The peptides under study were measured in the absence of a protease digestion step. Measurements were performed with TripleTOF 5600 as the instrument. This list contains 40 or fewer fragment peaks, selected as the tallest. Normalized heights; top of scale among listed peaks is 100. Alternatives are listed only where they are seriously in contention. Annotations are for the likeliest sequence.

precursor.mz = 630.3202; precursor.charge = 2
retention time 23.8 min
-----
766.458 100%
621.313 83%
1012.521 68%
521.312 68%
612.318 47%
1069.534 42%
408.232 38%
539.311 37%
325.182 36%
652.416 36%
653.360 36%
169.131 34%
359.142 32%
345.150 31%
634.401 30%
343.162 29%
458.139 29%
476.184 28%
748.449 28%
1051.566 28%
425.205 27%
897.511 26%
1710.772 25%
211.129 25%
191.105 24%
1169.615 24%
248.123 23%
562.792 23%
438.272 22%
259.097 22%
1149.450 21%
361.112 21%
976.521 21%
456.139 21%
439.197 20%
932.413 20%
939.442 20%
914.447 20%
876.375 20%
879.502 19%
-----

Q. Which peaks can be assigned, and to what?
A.
191.11  y_2
248.12  y_3
438.27  b_5
539.31  b_6
652.42  b_7
766.46  b_8
897.51  b_9
1012.52  b_10
1069.53  b_11
345.15  y_4-H2O
476.18  y_5-H2O
876.38  y_9-NH3
932.41  y_10-H2O
521.31  b_6-H2O
634.40  b_7-H2O
748.45  b_8-H2O
879.50  b_9-H2O
1051.57  b_11-H2O
621.31  p-H2O^2

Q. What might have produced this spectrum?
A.
1. LPVGATINMDGTA, 98%

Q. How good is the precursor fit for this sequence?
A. theoretical_mz=630.3186; error=+2.5 ppm.

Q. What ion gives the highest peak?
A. m/z 766.458 is assigned as b_8, that is, the first 8 residues (LPVGATIN), charge 1+.

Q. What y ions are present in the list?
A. y2 and y3.

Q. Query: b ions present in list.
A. b5, b6, b7, b8, b9, b10 and b11.